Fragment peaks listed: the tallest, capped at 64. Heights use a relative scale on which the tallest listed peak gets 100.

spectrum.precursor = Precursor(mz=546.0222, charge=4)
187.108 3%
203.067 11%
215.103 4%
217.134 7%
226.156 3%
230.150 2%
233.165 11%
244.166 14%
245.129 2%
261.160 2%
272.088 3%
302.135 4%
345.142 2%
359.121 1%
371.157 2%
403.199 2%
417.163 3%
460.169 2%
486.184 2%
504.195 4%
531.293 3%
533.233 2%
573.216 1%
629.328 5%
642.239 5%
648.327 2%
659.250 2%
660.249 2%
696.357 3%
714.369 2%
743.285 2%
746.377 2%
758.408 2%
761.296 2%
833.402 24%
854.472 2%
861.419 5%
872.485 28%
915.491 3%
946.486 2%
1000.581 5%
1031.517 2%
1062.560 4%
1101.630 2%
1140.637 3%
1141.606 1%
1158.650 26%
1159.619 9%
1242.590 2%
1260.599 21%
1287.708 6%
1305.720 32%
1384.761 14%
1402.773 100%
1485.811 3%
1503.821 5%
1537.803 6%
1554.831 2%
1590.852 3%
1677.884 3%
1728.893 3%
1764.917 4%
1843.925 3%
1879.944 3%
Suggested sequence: SDVDSSSTPFGTKPNTSTKPK (0.99)
Elemental formula: C92H149N25O36; Share of listed intensity explained: 71%; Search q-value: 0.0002; Taxon: Saccharomyces cerevisiae; Order taken from the database: S1-D2, P14-K19, P20-K21
Fragment ions: internal DV-28 187.11, b2 203.07, internal DV 215.10, internal PF-28 217.13, y2-18 226.16, internal TK 230.15, y2 244.17, internal PF 245.13, b3 302.14, internal TPFG 403.20, b4 417.16, b5-18 486.18, b5 504.20, internal PFGTK 531.29, b6-18 573.22, internal PNTSTK 629.33, b7-18 660.25, y7-17 758.41, b8-18 761.30, y8-18 854.47, y8 872.49, y9 1000.58, y10 1101.63, y11-18 1140.64, y11 1158.65, y12-18 1287.71, y12 1305.72, y13-18 1384.76, y13 1402.77, y14-18 1485.81, y14 1503.82, y15 1590.85, y16 1677.88, y17 1764.92, y18 1879.94

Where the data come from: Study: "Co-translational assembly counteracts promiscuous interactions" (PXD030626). Source organism: Saccharomyces cerevisiae. Sample conditions: material: affinity pull-down eluate. The digesting enzyme was trypsin. Source instrument: Orbitrap Fusion Lumos. Charge deconvolution was applied to those fragments whose charge was readable.